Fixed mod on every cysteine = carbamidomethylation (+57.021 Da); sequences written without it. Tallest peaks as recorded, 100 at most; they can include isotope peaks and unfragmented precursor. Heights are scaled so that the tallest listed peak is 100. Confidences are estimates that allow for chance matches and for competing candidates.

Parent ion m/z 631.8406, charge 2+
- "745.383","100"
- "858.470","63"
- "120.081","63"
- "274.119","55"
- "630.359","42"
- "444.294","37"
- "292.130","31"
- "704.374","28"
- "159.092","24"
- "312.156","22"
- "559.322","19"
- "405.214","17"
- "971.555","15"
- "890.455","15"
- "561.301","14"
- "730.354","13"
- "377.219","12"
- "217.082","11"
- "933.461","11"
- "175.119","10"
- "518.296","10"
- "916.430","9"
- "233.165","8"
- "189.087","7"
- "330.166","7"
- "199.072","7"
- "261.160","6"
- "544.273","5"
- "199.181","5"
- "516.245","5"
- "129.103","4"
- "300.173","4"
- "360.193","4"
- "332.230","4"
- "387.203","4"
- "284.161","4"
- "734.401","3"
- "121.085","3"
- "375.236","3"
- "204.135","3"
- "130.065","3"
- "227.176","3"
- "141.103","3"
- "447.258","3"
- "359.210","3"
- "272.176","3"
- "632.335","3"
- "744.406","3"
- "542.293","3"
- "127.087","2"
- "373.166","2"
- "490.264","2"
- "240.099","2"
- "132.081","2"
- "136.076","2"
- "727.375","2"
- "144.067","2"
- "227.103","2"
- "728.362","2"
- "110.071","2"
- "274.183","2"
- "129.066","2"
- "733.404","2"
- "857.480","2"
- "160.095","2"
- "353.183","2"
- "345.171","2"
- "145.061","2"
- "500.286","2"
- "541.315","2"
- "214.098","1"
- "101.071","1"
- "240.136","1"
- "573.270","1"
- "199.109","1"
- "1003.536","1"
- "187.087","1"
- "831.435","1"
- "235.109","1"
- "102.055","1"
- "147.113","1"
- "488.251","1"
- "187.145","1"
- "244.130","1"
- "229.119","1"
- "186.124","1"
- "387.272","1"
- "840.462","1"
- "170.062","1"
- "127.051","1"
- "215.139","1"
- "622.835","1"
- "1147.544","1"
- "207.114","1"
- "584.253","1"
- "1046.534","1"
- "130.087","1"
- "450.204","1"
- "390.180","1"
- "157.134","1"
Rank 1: GSFLIDAN[+0.9840]GIVR, almost certain
Modified residues: deamidation on N8
Elemental formula: C56H91N15O18
Calculated mass: 1261.6667 Da
Intensity explained: 59%
Bond coverage: 8 of 11
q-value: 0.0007
Order not shown by the fragments: G1-S2, D6-A7, I10-V11
Peaks accounted for: {"120.081": "imm F", "121.085": "imm F 13C", "127.051": "b2-H2O", "145.061": "b2", "175.119": "y1", "199.181": "LI-CO internal", "207.114": "SF-CO internal", "227.176": "LI internal", "229.119": "ID internal", "233.165": "FL-CO internal", "235.109": "SF internal", "261.160": "FL internal", "274.119": "b3-H2O", "292.130": "b3", "377.219": "a4", "387.203": "b4-H2O", "387.272": "y3", "405.214": "b4", "444.294": "y4", "500.286": "b5-H2O", "518.296": "b5", "542.293": "y5-NH3", "559.322": "y5", "622.835": "p-H2O^2+", "727.375": "y7-H2O", "728.362": "y7-NH3", "745.383": "y7", "840.462": "y8-H2O", "858.470": "y8", "971.555": "y9"}

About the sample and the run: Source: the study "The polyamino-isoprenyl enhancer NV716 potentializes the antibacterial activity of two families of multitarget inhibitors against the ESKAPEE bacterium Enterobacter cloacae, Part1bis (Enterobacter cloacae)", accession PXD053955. organism=Enterobacter cloacae. Conditions of this sample: strain: ATCC 23355; material: cell lysate; extract: streptavidin enrichment of click-labelled proteins. Peptides were generated by digestion with trypsin. Tandem mass spectra were obtained on Q Exactive Plus. The software merged each recognised isotope cluster into one peak at charge 1.